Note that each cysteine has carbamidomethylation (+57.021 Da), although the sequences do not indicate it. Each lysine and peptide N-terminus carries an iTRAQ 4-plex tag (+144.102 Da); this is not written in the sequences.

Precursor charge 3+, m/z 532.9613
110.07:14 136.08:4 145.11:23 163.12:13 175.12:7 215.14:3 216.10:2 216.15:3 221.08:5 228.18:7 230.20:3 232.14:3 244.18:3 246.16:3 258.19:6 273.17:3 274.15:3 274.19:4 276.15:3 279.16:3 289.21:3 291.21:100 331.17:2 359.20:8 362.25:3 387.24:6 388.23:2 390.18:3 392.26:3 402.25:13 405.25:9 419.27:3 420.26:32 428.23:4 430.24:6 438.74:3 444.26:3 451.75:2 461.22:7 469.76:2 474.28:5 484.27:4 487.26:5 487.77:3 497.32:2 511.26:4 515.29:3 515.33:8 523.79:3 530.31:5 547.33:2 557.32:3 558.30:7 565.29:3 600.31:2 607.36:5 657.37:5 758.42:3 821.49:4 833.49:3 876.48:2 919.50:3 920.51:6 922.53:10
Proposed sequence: VQDAVQQHQQK
ID confidence: 98%
Modified residues: only the fixed ones | Precursor error: -0.2 ppm | Intensity explained: 43% | Cleavages seen: 7 of 10 | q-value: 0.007 | Source protein: ATPase family AAA domain-containing protein 3A (Atad3a, Q925I1) | Stretches of unproven order: Q2-D3, Q6-H8
Fragment annotation:
110.07	immonium H
145.11	intact tag
244.18	b1
274.19	y1-NH3
291.21	y1
402.25	y2-NH3
419.27	y2
487.26	b3
530.31	y3-NH3
547.33	y3
558.30	b4
657.37	b5

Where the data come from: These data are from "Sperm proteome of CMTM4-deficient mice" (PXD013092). The analysed material came from Mus musculus. Recorded for this sample: material: sperm; itraq mix: Cmtm4 knockout and wild type. The peptides come from proteins digested with trypsin. Recorded on Q Exactive.